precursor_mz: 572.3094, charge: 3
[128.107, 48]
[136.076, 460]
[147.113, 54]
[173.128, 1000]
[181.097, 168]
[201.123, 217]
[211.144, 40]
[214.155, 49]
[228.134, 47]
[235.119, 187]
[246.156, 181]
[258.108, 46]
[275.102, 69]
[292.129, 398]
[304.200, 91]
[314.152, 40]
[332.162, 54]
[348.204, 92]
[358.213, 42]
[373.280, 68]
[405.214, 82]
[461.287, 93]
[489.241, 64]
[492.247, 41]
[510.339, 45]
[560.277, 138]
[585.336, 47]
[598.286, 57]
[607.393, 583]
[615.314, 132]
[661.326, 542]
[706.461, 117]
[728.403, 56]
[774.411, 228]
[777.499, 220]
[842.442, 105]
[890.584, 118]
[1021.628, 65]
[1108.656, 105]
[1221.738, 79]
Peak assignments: 246.156 [y2], 181.097 [y3++], 489.241 [y4], 560.277 [y5], 661.326 [y6], 774.411 [y7], 258.108 [b2], 615.314 [b5], 728.403 [b6], 842.442 [b7], 598.286 [b5-NH3], 358.213 [PLF internal], 585.336 [PLFIN internal]
Possible peptides:
1. QEPLFINVITAQDAR [99%]
Elemental formula: C76H123N21O24
Calculated monoisotopic mass: 1713.9050 Da
Precursor error: +0.8 ppm
Matched intensity: 29%
Source protein: Vitellogenin (PSYICH_LOCUS4159, A0A9P0GA57)
Protein positions: 1688-1702
Neutral mass: 1713.906 Da
Probable co-eluting peptide: SIYQLSMLAVPHLIK/3 at m/z 571.66, with 147.113 [y1], 201.123 [b2], 373.280 [y3], 492.247 [b4], 510.339 [y4], 607.393 [y5], 706.461 [y6], 777.499 [y7], 890.584 [y8], 1021.628 [y9], 1108.656 [y10], 1221.738 [y11]

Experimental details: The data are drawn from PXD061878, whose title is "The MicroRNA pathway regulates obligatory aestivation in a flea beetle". The sample was prepared from Psylliodes chrysocephalus. Recorded for this sample: material: whole body, adult females (pool of 4). The digest was prepared with trypsin. Mass spectrometer Q Exactive, fragmentation HCD.